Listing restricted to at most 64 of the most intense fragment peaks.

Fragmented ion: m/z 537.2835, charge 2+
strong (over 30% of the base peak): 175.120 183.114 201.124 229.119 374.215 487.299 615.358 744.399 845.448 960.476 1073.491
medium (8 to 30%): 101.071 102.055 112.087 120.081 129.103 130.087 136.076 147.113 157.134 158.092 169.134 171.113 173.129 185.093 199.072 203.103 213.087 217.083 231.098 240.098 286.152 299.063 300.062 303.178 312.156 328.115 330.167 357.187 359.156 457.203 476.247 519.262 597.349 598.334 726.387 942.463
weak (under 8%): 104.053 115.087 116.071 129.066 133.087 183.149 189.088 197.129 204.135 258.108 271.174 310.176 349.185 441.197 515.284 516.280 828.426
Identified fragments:
| m/z | ion |
|---|---|
| 101.071 | Imm-Q |
| 102.055 | Imm-E |
| 112.087 | Imm-R-NH3 |
| 158.092 | y1-NH3 |
| 175.120 | y1 |
| 189.088 | internal DT-CO |
| 199.072 | internal DT-H2O |
| 201.124 | a2 |
| 203.103 | internal TE-CO |
| 213.087 | internal TE-H2O |
| 217.083 | internal DT |
| 229.119 | b2 |
| 231.098 | internal TE |
| 240.098 | internal EQ-H2O |
| 258.108 | internal EQ |
| 286.152 | y2-NH3 |
| 303.178 | y2 |
| 312.156 | b3-H2O |
| 330.167 | b3 |
| 357.187 | y3-NH3 |
| 359.156 | internal TEQ |
| 374.215 | y3 |
| 441.197 | b4-H2O |
| 487.299 | y4 |
| 598.334 | y5-NH3 |
| 615.358 | y5 |
| 726.387 | y6-H2O |
| 744.399 | y6 |
| 828.426 | y7-NH3 |
| 845.448 | y7 |
| 942.463 | y8-H2O |
| 960.476 | y8 |
Candidates:
- LDTEQLAQR, 0.99
Chemical formula: C44H76N14O17
Theoretical neutral mass: 1072.5513 Da
Precursor error: +1.1 ppm
Intensity explained: 69%
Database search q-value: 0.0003
From protein: Serine/threonine-protein kinase tousled-like 2 (TLK2, Q86UE8)
Taxon: Homo sapiens
Order taken from the database: none

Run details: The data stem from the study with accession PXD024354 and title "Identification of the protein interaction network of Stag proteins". The analysed material came from Homo sapiens. The study maps chromatin-bound STAG1 (SA1) interaction partners in HCT116 cells with and without acute auxin-induced RAD21 (cohesin) degradation. SA1 immunoprecipitations from untreated, auxin-treated, control siRNA and SA1 siRNA cells, plus IgG mock pulldowns, were compared by label-free quantification in three biological replicates. Proteolysis: trypsin. The instrument in this experiment was Q Exactive. Note that fragments of known charge are reported as if singly charged.